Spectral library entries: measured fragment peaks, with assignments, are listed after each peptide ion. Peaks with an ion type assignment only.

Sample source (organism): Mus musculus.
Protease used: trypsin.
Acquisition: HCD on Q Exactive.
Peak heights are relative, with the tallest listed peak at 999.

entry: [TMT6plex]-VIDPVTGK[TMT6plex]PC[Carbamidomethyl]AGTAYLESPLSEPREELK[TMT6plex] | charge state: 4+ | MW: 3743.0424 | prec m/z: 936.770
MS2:
136.076=38 imm Y
230.170=999 cleaved tag
258.091=34 internal-PC[Carbamidomethyl]
301.244=241 a_1
329.127=29 internal-PC[Carbamidomethyl]A
329.239=415 b_1
376.276=151 y_1
442.323=164 b_2
489.361=100 y_2
492.292=33 y_6-NH3++
500.804=487 y_6++
557.350=989 b_3
618.403=40 y_3
634.903=223 b_8++
712.456=160 internal-PVTGK[TMT6plex]
713.910=61 y_10++
747.446=39 y_4
753.476=40 b_5
757.425=146 y_11++
827.479=31 b_12++
878.002=35 b_13++
878.492=48 y_13++
878.995=57 y_13++ 13C
913.515=58 b_14++
932.504=30 prec-NH3++++
932.761=32 prec-NH3++++ 13C
960.018=30 y_14++
983.575=43 y_6-NH3
995.051=45 b_15++
995.550=71 b_15++ 13C
1000.603=80 y_6
1063.242=130 y_25+++
1063.577=360 y_25+++ 13C
1074.577=33 y_17++
1238.631=83 y_20++
1239.138=161 y_20++ 13C
1426.811=38 y_10
1427.811=38 y_10 13C
Conf.: 0.99

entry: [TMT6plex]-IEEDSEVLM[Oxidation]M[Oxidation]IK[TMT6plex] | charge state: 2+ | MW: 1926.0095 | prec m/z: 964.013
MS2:
230.170=999 cleaved tag
315.259=211 a_1
343.254=203 b_1
376.276=390 y_1
444.303=66 a_2
472.297=196 b_2
489.359=145 y_2
572.397=179 y_3-CH4SO
573.347=52 a_3
601.340=113 b_3
716.367=347 b_4
719.432=27 y_4-CH4SO
803.400=79 b_5
832.514=24 y_5-CH4SO
904.446=84 a_6
914.429=40 b_6-H2O
932.014=119 prec-CH4SO++
932.440=255 b_6
1003.515=72 a_7
1031.509=211 b_7
1144.593=119 b_8
1227.635=57 b_9-CH4SO
Conf.: 0.99

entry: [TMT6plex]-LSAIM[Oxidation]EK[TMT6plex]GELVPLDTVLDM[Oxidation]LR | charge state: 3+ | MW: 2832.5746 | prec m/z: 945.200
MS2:
158.093=86 y_1-NH3
175.119=335 y_1
230.170=999 cleaved tag
315.260=184 a_1
343.254=290 b_1
371.240=466 y_3-CH4SO
430.287=155 b_2
435.240=90 y_3
473.329=101 a_3
501.324=284 b_3
586.413=191 a_4
614.408=206 b_4
697.444=97 b_5-CH4SO
717.405=70 b_9++
717.909=119 b_9++ 13C
773.950=105 b_10++
799.467=348 y_7-CH4SO
823.484=137 b_11++
826.484=60 b_6-CH4SO
863.463=63 y_7
923.866=64 prec-CH4SO+++
924.202=157 prec-CH4SO+++ 13C
1124.634=413 y_10-CH4SO
1188.624=58 y_10
1336.784=61 y_12-CH4SO
Conf.: 0.99

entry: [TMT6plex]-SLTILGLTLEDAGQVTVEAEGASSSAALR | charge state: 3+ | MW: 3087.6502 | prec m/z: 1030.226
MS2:
101.071=125 imm Q
143.118=124 internal-LG-CO
158.092=157 y_1-NH3
159.076=161 internal-AS
171.113=83 internal-LG
173.129=205 internal-VT-CO
175.119=956 y_1
183.113=212 internal-VT-H2O
186.088=223 internal-GQ
187.072=272 internal-DA
187.144=358 internal-LT-CO
197.129=165 internal-LT-H2O
201.087=81 internal-EA
201.123=205 internal-VT
215.139=420 internal-LT
229.119=103 internal-VE
230.170=296 cleaved tag
243.134=130 internal-LE
245.077=80 internal-ED
254.150=445 internal-GLT-H2O
257.124=122 internal-AGQ
271.176=113 y_2-NH3
272.161=105 internal-GLT
288.203=337 y_2
317.202=170 b_1
358.161=165 internal-LED
359.240=330 y_3
372.151=87 internal-DAGQ
459.209=191 internal-TLED
513.324=164 b_3-H2O
517.310=307 y_5
531.334=597 b_3
604.342=413 y_6
616.425=83 a_4
626.407=224 b_4-H2O
644.418=999 b_4
691.374=517 y_7
757.502=813 b_5
762.410=155 y_8
814.524=995 b_6
819.432=553 y_9
899.615=106 a_7
927.608=730 b_7
948.476=258 y_10
1010.644=365 b_8-H2O
1019.513=215 y_11
1148.559=168 y_12
1348.667=111 y_14
1349.678=113 y_14 13C
Conf.: 0.99

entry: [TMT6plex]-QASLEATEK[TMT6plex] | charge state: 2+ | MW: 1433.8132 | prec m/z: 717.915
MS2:
230.171=999 cleaved tag
330.234=242 a_1
358.229=509 b_1
376.276=469 y_1
401.272=90 a_2
429.266=282 b_2
487.309=37 y_2-H2O
488.305=57 a_3
498.289=46 b_3-H2O
505.319=167 y_2
516.299=254 b_3
588.357=17 y_3-H2O
601.388=20 a_4
606.367=170 y_3
611.373=58 b_4-H2O
629.382=153 b_4
677.404=243 y_4
708.909=62 prec-H2O++
730.432=43 a_5
758.425=231 b_5
788.432=15 y_5-H2O
806.446=125 y_5
829.463=113 b_6
919.534=71 y_6
930.514=45 b_7
988.547=14 y_7-H2O
1006.562=96 y_7
1041.545=20 b_8-H2O
1059.555=52 b_8
1077.599=131 y_8
Conf.: 0.99